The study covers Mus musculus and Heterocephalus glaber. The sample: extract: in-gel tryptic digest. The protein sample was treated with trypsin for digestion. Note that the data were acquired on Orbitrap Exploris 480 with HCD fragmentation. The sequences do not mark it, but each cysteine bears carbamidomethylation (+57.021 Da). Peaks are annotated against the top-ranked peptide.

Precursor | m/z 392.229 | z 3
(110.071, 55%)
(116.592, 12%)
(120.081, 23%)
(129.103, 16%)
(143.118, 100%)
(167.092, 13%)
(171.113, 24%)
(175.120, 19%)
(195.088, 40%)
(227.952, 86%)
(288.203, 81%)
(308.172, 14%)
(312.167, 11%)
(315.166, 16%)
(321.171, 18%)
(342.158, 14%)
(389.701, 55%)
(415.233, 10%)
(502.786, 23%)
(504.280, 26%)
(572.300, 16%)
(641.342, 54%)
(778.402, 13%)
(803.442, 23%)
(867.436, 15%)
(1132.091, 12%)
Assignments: 175.12 y1 +R | 288.20 y2 +L | 504.28 y4 +TD | 641.34 y5 +H | 321.17 y5^2 | 778.40 y6 +H | 389.70 y6^2 | 502.79 y8^2 +LL | 171.11 b2 +GI | 312.17 y5-H2O^2 | 143.12 a2 | 110.07 immonium H
Best hit: GILLHHTDLR [high, 99%]
Formula: C52H87N17O14; Calculated mass: 1173.6618 Da; Explained intensity: 61%; Cleavages seen: 6 of 9; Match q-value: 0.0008; Peptide ends: one end was not made by the enzyme